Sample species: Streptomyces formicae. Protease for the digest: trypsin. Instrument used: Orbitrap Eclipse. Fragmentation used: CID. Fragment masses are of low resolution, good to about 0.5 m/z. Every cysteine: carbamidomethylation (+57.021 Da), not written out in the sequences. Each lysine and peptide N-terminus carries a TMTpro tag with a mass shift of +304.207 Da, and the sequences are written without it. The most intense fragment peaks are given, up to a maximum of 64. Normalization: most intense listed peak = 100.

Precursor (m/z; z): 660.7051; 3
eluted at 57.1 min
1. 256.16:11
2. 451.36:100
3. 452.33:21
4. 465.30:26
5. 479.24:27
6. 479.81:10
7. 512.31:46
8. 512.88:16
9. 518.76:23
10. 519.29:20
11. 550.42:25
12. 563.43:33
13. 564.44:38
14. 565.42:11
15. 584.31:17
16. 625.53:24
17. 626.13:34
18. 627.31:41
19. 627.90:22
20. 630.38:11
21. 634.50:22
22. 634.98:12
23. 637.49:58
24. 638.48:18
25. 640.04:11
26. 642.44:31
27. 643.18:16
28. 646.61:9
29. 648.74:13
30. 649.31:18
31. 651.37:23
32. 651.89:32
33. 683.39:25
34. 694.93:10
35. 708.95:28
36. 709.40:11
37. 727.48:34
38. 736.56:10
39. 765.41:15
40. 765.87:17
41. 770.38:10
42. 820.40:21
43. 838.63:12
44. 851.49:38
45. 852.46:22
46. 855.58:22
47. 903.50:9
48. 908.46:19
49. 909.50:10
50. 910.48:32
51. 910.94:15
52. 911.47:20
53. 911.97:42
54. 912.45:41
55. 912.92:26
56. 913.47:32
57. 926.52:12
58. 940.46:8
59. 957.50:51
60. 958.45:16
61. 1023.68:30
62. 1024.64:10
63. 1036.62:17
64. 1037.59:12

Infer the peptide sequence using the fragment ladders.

The precursor m/z of 660.7051 at charge 3+ translates to a neutral mass of 1979.093 Da.

y ions: C-terminus first, starting mass water plus a proton (19.018):
y1 451.36: +432.34 = K(+304.21)
y2 564.44: +113.08 = L/I
y3 727.48: +163.04 = Y
y4 855.58: +128.10 = Q
y5 926.52: +70.94 = A
y6 1023.68: +97.16 = P
Taking the last y ion from MH+ leaves 956.42 = an open gap

b series read N-terminus first; origin at a proton (1.007):
b(n) 820.40: +819.39 = an open gap
b(n) 957.50: +137.10 = H

These singly charged ions give only part of the sequence: (819.39 Da)HPAQYLK. L stands for leucine or isoleucine, which have the same mass.

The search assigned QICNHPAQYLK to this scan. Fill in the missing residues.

The gap of 819.39 is [+304.2071]-QIC[+57.0215]N, calculated 819.423.
Calculated mass 1979.091 Da; observed 1979.093 Da.

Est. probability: 99%
Peak identities:
y1 451.36
y1 isotope 452.33
b5++ or y9+++ 479.24
y6++ 512.31
b6-H2O++ 518.76
b7++ 563.43
y2 564.44
y2 isotope 565.42
b8++ 627.31
b9++ 708.95
y3 727.48
b10++ 765.41
b4 820.40
y4 855.58
y5 926.52
b5 957.50
b5 isotope 958.45
y6 1023.68
y6 isotope 1024.64